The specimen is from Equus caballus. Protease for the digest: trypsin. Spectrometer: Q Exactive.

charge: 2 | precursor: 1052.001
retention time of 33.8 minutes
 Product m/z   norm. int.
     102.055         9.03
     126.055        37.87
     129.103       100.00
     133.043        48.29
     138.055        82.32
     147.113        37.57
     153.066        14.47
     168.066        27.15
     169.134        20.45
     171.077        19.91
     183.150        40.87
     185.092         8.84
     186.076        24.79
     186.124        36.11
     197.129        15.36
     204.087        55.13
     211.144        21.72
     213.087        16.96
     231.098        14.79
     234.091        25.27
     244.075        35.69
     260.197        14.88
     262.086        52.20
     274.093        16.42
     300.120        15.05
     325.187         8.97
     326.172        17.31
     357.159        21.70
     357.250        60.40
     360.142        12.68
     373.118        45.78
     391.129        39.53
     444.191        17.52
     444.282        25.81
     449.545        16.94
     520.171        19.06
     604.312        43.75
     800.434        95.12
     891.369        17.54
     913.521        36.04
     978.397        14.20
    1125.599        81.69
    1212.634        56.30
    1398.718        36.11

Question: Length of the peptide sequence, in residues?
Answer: It has 18 residues.

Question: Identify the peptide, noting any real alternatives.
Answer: C[+57.0215]TEEGKWSPDLPVC[+57.0215]SPIK
Reliability: 0.99

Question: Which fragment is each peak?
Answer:
  102.055 imm. E
  129.103 y1-H2O
  133.043 a1
  147.113 y1
  169.134 int. PV-CO
  183.150 int. LP-CO
  185.092 int. SP
  186.124 int. GK
  197.129 int. PV
  211.144 int. LP
  213.087 int. PD
  231.098 int. TE
  234.091 a2
  244.075 b2-H2O
  260.197 y2
  262.086 b2
  300.120 int. SPD
  326.172 int. PDL
  357.159 int. PVC[+57.0215]
  357.250 y3
  360.142 int. TEE
  373.118 b3-H2O
  391.129 b3
  444.191 int. PVC[+57.0215]S
  444.282 y4
  520.171 b4
  604.312 y5
  800.434 y7
  891.369 b7
  913.521 y8
  978.397 b8
  1125.599 y10
  1212.634 y11
  1398.718 y12

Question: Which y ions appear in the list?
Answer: y1, y2, y3, y4, y5, y7, y8, y10, y11 and y12.

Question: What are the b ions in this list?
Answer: b2, b3, b4, b7 and b8.

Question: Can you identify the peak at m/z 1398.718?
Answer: The signal at m/z 1398.718 is annotated y12: the last 12 residues (WSPDLPVCSPIK), charge 1+.

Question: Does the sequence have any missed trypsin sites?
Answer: Count: 1. Location: after K6.